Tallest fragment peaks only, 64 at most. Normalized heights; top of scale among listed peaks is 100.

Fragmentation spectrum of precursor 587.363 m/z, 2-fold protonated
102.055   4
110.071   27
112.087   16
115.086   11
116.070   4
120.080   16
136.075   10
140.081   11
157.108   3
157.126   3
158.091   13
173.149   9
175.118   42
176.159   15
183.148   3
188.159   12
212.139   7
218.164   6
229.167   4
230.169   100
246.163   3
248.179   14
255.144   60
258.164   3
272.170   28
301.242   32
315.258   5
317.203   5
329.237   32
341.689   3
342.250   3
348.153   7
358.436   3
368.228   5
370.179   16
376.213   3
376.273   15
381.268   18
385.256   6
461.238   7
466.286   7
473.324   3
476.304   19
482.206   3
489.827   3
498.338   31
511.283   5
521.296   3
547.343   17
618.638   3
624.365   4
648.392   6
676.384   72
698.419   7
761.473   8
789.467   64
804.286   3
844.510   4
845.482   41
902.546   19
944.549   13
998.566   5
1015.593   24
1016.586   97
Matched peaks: 175.12 is y1, 272.17 is y2, 385.26 is y3, 498.34 is y4, 698.42 is y6, 845.48 is y7, 329.24 is b1, 476.30 is b2, 547.34 is b3, 676.38 is b4, 789.47 is b5, 902.55 is b6, 157.11 is y1-18, 158.09 is y1-17, 255.14 is y2-17, 368.23 is y3-17, 301.24 is a1, 648.39 is a4, 761.47 is a5, 348.15 is int. FAE, 461.24 is int. FAEL, 102.06 is imm(E), 112.09 is imm(R-17), 120.08 is imm(F), 230.17 is tag ion
Interpretation: (tmt)-VFAELLPR (almost certain)
Modifications: a TMT 6/10/11-plex tag on the N-terminus
Chemical formula: C53[13C]4H93N12[15N]O13
Share of listed intensity explained: 63%
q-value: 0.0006
Protein's organism: Nematostella vectensis
Measured neutral mass: 1172.711 Da

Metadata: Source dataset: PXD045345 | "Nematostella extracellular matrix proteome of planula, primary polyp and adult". The biological source of the sample is Nematostella vectensis. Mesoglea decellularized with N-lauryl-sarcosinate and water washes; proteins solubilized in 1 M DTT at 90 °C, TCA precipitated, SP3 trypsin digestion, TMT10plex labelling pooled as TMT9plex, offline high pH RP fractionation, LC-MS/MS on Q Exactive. Sample details: material: decellularized mesoglea (extracellular matrix). Digest: trypsin. The peptides were measured on Q Exactive.